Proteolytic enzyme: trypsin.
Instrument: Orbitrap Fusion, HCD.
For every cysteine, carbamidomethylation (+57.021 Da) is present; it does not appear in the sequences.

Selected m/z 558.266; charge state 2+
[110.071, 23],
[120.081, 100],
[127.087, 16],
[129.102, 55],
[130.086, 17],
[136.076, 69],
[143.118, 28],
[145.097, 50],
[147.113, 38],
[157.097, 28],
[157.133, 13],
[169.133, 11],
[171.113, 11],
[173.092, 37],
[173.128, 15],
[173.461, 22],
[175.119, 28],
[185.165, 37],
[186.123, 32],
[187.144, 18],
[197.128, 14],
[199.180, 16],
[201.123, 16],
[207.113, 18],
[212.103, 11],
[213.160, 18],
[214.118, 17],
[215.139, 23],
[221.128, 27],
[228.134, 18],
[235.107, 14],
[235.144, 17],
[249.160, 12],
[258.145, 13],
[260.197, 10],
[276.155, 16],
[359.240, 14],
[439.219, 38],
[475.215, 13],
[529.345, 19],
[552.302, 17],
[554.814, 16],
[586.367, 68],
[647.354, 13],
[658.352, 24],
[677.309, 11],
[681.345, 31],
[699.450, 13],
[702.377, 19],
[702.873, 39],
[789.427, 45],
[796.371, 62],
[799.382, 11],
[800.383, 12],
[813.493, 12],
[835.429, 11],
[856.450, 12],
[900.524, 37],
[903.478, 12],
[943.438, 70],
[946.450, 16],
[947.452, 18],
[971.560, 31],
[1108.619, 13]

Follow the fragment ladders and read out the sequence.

Precursor m/z 558.266 at 2+ works out to 1114.517 Da neutral mass.

Start at 19.018 (water plus a proton) and follow the y series from the C-terminus:
y1 147.113: +128.095 = K
y2 276.155: +129.042 = E
y3 439.219: +163.064 = Y
y4 552.302: +113.083 = L/I
y5 681.345: +129.043 = E
y6 796.371: +115.026 = D
y7 943.438: +147.067 = F
From the last y ion to the whole peptide (MH+): 172.09 = possibly A + T

Starting from a proton (1.007), the b series reads from the N-terminus:
b2 173.092: +172.085 = possibly A + T
b 677.309: +504.217 = unidentified residues
What remains between the final b ion and the whole peptide (MH+, less water)? 420.21 = unidentified residues

Sequence with mass gaps: [172.085]FDELYEK. Any L could be I.

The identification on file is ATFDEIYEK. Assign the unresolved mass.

172.085 = AT (calculated 172.085)
Whole peptide: calculated 1114.518 Da, measured 1114.517.

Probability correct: 99%
What each peak is:
147.113 y1 +K
276.155 y2 +E
439.219 y3 +Y
552.302 y4 +I
681.345 y5 +E
796.371 y6 +D
943.438 y7 +F
173.092 b2 +AT
677.309 b6
129.102 y1-H2O
130.086 y1-NH3
258.145 y2-H2O
145.097 a2
120.081 immonium F
136.076 immonium Y